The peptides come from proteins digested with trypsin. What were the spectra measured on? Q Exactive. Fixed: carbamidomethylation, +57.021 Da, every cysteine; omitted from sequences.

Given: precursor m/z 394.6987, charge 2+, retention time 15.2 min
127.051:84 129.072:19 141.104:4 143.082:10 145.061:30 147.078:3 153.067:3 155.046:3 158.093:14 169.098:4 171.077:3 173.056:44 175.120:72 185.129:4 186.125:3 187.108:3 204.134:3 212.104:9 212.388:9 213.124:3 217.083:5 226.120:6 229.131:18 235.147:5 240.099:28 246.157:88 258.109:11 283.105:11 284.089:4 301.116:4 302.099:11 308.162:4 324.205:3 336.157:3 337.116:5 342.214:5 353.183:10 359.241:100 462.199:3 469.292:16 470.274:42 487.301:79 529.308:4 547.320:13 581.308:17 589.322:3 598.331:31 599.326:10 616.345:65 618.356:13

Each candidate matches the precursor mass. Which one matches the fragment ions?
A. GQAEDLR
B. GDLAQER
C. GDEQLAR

C fits best.

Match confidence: 99%
What each peak is:
* 145.061 = a(2)
* 155.046 = b(2)-H2O
* 158.093 = y(1)-NH3
* 173.056 = b(2)
* 175.120 = y(1)
* 185.129 = internal LA
* 229.131 = y(2)-NH3
* 240.099 = internal EQ-H2O
* 246.157 = y(2)
* 258.109 = internal EQ
* 284.089 = b(3)-H2O
* 302.099 = b(3)
* 342.214 = y(3)-NH3
* 359.241 = y(3)
* 469.292 = y(4)-H2O
* 470.274 = y(4)-NH3
* 487.301 = y(4)
* 598.331 = y(5)-H2O
* 616.345 = y(5)